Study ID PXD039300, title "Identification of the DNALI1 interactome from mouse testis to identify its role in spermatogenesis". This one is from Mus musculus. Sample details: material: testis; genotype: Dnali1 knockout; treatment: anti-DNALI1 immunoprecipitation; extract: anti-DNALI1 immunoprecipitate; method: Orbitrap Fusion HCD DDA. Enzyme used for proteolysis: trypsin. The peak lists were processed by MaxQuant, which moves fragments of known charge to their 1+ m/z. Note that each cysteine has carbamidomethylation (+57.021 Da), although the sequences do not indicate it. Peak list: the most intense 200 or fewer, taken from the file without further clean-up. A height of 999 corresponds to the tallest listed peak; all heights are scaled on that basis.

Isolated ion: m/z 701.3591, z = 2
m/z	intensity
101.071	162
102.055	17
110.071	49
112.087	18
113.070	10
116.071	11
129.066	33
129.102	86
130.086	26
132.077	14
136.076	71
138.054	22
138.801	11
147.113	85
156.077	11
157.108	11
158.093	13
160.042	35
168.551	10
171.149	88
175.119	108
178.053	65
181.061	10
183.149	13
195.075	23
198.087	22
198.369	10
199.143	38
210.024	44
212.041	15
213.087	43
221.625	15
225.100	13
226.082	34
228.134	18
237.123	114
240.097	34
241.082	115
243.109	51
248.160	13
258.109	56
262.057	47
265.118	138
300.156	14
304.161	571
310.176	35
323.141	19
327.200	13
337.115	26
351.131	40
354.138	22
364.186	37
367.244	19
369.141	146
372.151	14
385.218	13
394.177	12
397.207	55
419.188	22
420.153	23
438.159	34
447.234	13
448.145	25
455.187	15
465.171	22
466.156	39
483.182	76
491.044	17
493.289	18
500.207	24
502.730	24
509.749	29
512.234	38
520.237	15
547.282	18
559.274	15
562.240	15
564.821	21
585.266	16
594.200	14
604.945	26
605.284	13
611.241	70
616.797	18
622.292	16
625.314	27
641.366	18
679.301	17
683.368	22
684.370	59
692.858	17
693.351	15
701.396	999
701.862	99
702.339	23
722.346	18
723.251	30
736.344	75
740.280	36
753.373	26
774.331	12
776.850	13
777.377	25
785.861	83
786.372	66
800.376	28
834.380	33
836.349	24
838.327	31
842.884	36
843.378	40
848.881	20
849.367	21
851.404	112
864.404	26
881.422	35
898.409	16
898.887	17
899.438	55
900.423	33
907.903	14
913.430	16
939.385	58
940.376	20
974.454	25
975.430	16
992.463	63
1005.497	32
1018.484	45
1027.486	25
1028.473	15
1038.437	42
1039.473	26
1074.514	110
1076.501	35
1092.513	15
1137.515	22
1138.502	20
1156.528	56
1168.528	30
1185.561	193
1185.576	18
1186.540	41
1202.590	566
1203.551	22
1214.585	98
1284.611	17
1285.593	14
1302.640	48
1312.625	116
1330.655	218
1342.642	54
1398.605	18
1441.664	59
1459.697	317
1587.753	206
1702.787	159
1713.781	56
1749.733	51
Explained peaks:
ion	m/z
imm. Q	101.071
imm. H	110.071
y1-H2O	129.102
y1-NH3	130.086
imm. Y	136.076
y1	147.113
a2	171.149
b2	199.143
y2	310.176
b3	327.200
y3	397.207
y8^2	509.749
y4	512.234
y5	625.314
y6-NH3	736.344
y6	753.373
y7-NH3	864.404
y7	881.422
b9	1005.497
y8	1018.484
b10-H2O	1074.514
y10-H2O	1185.561
y10-NH3	1186.540
y10	1203.551
y11-H2O	1284.611
y11-NH3	1285.593
y11	1302.640
Leading candidate: VVQGHQQLDSYK
Confidence: 99%
Formula: C61H96N18O20; Monoisotopic mass: 1400.7048 Da; Precursor error: -0.8 ppm; Matched intensity: 17%; Bond coverage: 11 of 11; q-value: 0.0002; Source protein: Ubiquitin-like modifier-activating enzyme 1 (Uba1, Q02053); Measured neutral mass: 1400.704 Da; Residues the ladder does not order: none